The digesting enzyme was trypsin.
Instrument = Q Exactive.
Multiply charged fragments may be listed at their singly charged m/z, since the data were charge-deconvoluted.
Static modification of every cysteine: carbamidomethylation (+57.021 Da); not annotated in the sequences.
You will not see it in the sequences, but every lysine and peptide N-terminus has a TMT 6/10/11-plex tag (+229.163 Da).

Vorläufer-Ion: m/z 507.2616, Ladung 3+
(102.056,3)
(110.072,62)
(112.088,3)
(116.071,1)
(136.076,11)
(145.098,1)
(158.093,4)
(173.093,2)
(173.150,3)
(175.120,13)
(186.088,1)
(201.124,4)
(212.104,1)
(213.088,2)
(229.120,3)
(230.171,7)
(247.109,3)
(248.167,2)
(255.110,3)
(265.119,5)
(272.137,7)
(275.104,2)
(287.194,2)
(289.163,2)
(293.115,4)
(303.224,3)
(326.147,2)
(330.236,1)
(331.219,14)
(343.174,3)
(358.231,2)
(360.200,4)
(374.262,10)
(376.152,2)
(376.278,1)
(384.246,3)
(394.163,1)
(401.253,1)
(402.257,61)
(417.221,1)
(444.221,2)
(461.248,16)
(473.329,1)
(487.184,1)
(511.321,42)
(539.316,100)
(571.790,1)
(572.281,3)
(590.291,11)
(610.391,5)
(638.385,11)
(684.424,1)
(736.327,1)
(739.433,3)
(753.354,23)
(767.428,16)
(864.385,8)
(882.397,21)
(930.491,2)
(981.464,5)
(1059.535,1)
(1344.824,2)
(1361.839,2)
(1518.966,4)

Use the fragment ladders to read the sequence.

The precursor ion (m/z 507.2616, charge 3+) has a neutral mass of 1518.763 Da.

The y ladder begins at 19.018 (water plus a proton) and is read from the C-terminus:
y1 175.120: +156.102 = R
y2 289.163: +114.043 = N
y3 360.200: +71.037 = A
y4 461.248: +101.048 = T
y5 590.291: +129.043 = E
y6 753.354: +163.063 = Y
y7 882.397: +129.043 = E
y8 981.464: +99.067 = V
Delta mass, final y ion to intact peptide (MH+): 538.31 = an unresolved gap

b series from the N-terminal end, starting value H+ (1.007):
b1 331.219: +330.212 = T with the terminal +229.16
b2 402.257: +71.038 = A
b3 539.316: +137.059 = H
b4 638.385: +99.069 = V
b5 767.428: +129.043 = E
b6 930.491: +163.063 = Y
b7 1059.535: +129.044 = E

TAHVEYETANR is the matched peptide, and its calculated mass is 1518.763 Da.

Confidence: very high
Annotation:
m/z 102.056: immonium E
m/z 110.072: immonium H
m/z 112.088: immonium R-NH3
m/z 136.076: immonium Y
m/z 145.098: internal TA-CO
m/z 158.093: y1-NH3
m/z 173.093: internal TA
m/z 175.120: y1
m/z 186.088: internal AN
m/z 201.124: internal VE-CO
m/z 229.120: internal VE
m/z 230.171: whole tag
m/z 265.119: internal EY-CO
m/z 272.137: y2-NH3
m/z 275.104: internal EY-H2O
m/z 289.163: y2
m/z 293.115: internal EY
m/z 303.224: a1
m/z 331.219: b1
m/z 343.174: y3-NH3
m/z 360.200: y3
m/z 374.262: a2
m/z 376.152: internal YET-H2O
m/z 384.246: b2-H2O
m/z 394.163: internal YET
m/z 402.257: b2
m/z 444.221: y4-NH3
m/z 461.248: y4
m/z 511.321: a3
m/z 539.316: b3
m/z 571.790: b8-H2O 2+
m/z 572.281: y5-H2O
m/z 590.291: y5
m/z 610.391: a4
m/z 638.385: b4
m/z 736.327: y6-NH3
m/z 739.433: a5
m/z 753.354: y6
m/z 767.428: b5
m/z 864.385: y7-H2O
m/z 882.397: y7
m/z 930.491: b6
m/z 981.464: y8
m/z 1059.535: b7